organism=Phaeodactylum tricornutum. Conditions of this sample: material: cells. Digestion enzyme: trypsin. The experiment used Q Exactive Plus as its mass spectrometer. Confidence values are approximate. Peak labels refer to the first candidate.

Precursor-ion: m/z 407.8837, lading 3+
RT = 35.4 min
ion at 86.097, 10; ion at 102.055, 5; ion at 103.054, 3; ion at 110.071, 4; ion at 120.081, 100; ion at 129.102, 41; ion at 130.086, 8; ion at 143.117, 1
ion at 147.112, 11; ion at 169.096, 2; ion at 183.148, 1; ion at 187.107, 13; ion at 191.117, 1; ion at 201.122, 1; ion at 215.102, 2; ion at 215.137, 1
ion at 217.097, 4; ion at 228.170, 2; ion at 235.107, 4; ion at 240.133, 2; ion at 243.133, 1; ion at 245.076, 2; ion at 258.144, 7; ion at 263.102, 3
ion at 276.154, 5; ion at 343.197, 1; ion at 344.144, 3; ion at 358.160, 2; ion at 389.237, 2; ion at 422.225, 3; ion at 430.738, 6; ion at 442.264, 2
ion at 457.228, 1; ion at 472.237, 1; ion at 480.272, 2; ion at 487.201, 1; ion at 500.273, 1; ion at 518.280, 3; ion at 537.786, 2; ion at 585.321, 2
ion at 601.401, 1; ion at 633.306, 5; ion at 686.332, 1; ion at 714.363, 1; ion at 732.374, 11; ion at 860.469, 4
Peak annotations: 147.112 -> y1 | 276.154 -> y2 | 389.237 -> y3 | 518.280 -> y4 | 633.306 -> y5 | 732.374 -> y6 | 860.469 -> y7 | 430.738 -> y7++ | 480.272 -> y8++ | 537.786 -> y9++ | 263.102 -> b2 | 129.102 -> y1-H2O | 130.086 -> y1-NH3 | 258.144 -> y2-H2O | 500.273 -> y4-H2O | 714.363 -> y6-H2O | 422.225 -> y7-NH3++ | 235.107 -> a2 | 187.107 -> int(DV-CO) | 215.102 -> int(DV) | 215.137 -> int(EI-CO) | 228.170 -> int(VK) | 243.133 -> int(EI) | 245.076 -> int(DE) | 343.197 -> int(DVK) | 344.144 -> int(VDE) | 358.160 -> int(DEI) | 442.264 -> int(DVKV) | 457.228 -> int(VDEI) | 472.237 -> int(KVDE) | 487.201 -> int(DEIE) | 86.097 -> immonium L/I | 102.055 -> immonium E | 120.081 -> immonium F
Top candidate: FDVKVDEIEK [0.99]
Elemental formula: C55H88N12O19
Precursor mass error: +0.3 ppm
Backbone bonds with an ion: 9 of 9
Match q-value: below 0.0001
From protein: 40S ribosomal protein S15a (PHATRDRAFT_23691, B7GCP9)
Protein's organism: Phaeodactylum tricornutum
Residues whose order the peaks leave open: none